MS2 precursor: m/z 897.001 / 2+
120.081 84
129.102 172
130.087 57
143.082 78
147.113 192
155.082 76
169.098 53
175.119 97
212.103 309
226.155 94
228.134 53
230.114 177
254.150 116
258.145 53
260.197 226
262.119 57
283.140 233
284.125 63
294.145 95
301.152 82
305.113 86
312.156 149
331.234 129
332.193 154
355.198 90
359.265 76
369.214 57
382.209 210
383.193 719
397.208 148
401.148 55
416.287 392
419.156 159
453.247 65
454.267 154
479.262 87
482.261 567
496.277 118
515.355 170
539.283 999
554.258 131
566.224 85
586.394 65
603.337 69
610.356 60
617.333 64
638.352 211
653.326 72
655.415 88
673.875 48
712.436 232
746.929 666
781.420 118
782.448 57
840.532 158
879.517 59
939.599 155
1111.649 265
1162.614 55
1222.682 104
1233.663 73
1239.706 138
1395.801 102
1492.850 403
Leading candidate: (+43.01)-VSAPGVQGDVKGPQVALK
How sure: 0.99
Not ruled out: none
Modifications: carbamylation on the N-terminus; Calculated mass: 1791.9843 Da; Intensity explained: 43%; Bond coverage: 13 of 17; Protein match: Neuroblast differentiation-associated protein AHNAK (AHNAK, Q09666); Taxon: Homo sapiens; Order not shown by the fragments: G5-V6, G8-D9, P13-V15
Fragment ions: y1-H2O+ 129.102, y1-NH3+ 130.087, b1+ 143.082, y1+ 147.113, b2-H2O+ 212.103, b2+ 230.114, int. PGV 254.150, y2+ 260.197, b3-H2O+ 283.140, b3+ 301.152, y3+ 331.234, int. PGVQ 382.209, int. PGVQGD 554.258, y6+ 655.415, y7+ 712.436, y15++ 746.929, y16++ 782.448, y8+ 840.532, y9+ 939.599, y11+ 1111.649, y12-NH3+ 1222.682, y12+ 1239.706, y14+ 1395.801, y15+ 1492.850

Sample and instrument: Organism(s): Homo sapiens. Experimental condition: clinical group: histologically normal; time: adult; material: natural killer cells; extract: basic reversed-phase peptide fractionation; method: basic reversed-phase fractionation, LTQ Orbitrap Elite; fraction: 28. Protein cleavage by trypsin. Ions fragmented via HCD.